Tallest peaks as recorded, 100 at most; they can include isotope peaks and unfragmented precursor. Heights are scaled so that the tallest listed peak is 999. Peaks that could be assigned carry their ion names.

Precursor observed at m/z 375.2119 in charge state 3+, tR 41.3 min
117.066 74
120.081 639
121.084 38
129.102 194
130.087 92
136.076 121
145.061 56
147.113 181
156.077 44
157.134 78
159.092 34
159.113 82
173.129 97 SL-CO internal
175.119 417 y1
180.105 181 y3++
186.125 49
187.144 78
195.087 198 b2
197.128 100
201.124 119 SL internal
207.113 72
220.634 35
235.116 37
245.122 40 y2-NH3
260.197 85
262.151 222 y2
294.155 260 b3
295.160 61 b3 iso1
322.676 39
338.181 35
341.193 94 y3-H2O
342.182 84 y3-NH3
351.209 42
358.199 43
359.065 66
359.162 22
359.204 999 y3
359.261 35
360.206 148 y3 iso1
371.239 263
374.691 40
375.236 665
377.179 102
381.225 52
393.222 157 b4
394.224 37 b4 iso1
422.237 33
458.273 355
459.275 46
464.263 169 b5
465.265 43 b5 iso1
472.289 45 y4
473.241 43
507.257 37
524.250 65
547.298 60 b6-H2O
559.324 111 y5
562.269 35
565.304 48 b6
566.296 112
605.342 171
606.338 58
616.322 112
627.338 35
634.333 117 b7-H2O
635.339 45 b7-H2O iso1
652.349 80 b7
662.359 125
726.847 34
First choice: GHVVATSLPSR
Confidence: 0.99
Not ruled out: none found
Mods: none | Calculated monoisotopic mass: 1122.6146 Da | Precursor mass error: -0.6 ppm | Bonds covered: 9 of 10 | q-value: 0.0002 | Source protein: Sialoadhesin (Siglec1, Q62230) | Location: 641-651 | Residues whose order the peaks leave open: G1-H2

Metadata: Source organism: Mus musculus. The proteins had been digested by trypsin. The measurements used Orbitrap Exploris 480 as the mass spectrometer and HCD for fragmentation.